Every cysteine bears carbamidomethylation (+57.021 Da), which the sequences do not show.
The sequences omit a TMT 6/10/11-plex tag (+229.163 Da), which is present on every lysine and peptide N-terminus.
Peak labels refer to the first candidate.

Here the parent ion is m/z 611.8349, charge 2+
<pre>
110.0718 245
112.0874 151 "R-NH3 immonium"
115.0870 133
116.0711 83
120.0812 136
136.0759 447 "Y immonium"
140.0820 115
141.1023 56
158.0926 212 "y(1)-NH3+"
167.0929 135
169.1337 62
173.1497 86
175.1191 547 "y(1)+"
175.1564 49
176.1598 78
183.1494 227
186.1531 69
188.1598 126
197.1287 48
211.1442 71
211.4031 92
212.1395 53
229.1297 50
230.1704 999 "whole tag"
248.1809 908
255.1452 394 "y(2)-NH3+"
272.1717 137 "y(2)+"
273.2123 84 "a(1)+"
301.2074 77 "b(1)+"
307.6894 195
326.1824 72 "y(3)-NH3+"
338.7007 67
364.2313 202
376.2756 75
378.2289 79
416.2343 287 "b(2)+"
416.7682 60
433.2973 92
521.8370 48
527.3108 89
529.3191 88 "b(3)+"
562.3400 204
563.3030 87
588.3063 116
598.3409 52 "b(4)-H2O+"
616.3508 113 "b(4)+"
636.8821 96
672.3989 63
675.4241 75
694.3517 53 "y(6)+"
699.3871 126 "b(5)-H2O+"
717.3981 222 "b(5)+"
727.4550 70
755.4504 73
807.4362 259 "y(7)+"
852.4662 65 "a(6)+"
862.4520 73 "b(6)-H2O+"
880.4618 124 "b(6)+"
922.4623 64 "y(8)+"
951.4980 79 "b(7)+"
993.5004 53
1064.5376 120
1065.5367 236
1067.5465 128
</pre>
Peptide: ADLSTYAPR
Estimated confidence: near certain, 99%
Molecular formula: C51[13C]4H88N13[15N]O17 | Intensity explained: 48% | Cleavages seen: 8 of 8 | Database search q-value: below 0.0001 | Observed mass: 1221.655 Da | Order taken from the database: none

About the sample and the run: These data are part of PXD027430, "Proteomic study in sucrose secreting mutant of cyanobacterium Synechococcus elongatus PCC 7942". Material from Synechococcus elongatus PCC 7942 = FACHB-805 was analysed. Sample details: strain: PCC 7942. Peptides were generated by digestion with trypsin. The mass spectrometer used for acquisition was Q Exactive HF.